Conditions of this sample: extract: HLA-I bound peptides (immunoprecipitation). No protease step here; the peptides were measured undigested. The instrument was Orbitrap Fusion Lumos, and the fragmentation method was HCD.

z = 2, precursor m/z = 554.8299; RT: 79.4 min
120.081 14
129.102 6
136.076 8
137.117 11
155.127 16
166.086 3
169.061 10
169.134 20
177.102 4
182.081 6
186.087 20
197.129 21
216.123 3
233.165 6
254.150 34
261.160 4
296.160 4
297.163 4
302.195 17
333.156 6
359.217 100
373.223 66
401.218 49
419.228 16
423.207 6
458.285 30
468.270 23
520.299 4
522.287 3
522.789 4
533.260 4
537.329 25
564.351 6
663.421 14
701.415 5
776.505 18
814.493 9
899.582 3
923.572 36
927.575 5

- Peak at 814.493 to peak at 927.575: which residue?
  The interval measures 113.082 and matches leucine or isoleucine (L/I), residue mass 113.084.

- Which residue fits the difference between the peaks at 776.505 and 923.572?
  Between the peaks lies a gap of 147.067, matching phenylalanine (F), for which the residue mass is 147.068.

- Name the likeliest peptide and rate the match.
  GQFLVRIIY
How sure: near certain
Other possibilities: none in contention

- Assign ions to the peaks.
  182.08 y1 | 564.35 y4 | 663.42 y5 | 776.51 y6 | 923.57 y7 | 186.09 b2 | 333.16 b3 | 701.42 b6 | 814.49 b7 | 927.58 b8 | 169.06 b2-NH3 | 899.58 a8 | 120.08 imm. F | 136.08 imm. Y

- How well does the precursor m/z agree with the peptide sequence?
  Calculated m/z: 554.8293; error: +1.1 ppm.

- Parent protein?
  Guanylate cyclase soluble subunit beta-1 (GUCY1B1, Q02153), residues 35 to 43.

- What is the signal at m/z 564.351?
  You are looking at y4 at m/z 564.351, which corresponds to the last 4 residues (RIIY), charge 1+.